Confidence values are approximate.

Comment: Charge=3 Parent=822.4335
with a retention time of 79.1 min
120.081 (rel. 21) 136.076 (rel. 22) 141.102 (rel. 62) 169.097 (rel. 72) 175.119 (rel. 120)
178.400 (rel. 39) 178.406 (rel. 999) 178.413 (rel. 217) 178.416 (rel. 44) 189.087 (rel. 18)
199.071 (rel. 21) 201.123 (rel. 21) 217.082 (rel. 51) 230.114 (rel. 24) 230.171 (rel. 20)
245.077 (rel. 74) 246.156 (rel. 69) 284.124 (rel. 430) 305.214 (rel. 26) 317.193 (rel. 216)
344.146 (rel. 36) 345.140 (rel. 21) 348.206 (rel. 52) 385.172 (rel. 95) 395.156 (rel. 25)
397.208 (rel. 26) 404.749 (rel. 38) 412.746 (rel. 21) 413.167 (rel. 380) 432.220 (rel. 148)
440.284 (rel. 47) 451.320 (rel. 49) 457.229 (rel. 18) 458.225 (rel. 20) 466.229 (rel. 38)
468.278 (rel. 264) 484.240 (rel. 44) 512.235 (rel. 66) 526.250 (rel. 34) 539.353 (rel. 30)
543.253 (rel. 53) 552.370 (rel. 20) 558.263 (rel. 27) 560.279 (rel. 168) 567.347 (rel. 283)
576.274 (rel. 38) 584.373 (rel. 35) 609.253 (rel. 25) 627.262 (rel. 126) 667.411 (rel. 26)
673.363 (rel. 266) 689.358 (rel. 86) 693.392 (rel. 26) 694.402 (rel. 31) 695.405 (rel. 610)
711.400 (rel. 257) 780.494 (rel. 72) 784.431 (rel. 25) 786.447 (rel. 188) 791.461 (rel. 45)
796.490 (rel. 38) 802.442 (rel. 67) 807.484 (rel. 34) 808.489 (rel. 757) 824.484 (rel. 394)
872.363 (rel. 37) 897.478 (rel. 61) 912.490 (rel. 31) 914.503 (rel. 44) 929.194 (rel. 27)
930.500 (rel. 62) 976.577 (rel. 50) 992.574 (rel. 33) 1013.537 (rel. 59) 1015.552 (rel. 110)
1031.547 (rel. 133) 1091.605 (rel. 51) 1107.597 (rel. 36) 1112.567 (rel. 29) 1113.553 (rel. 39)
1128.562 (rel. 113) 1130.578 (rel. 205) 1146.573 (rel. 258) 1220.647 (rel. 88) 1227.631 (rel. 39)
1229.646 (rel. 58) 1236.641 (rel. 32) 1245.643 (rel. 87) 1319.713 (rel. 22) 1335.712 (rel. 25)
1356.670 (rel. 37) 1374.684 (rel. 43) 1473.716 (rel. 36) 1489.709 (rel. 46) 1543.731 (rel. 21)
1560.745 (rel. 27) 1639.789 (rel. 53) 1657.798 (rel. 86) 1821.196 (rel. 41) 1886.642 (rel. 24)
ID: none found

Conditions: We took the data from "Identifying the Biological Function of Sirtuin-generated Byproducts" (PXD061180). organism=Homo sapiens. Experimental condition: strain: HCT116; material: cell lysate; extract: soluble fraction after 48-58 °C heat gradient; multiplexed treatments: water control, O-acetyl-ADP-ribose, ADP-ribose, nicotinamide, NAD, AMP (1 mM each). Proteolysis was carried out with trypsin. Fragment spectra were generated by HCD and measured on Orbitrap Fusion Lumos.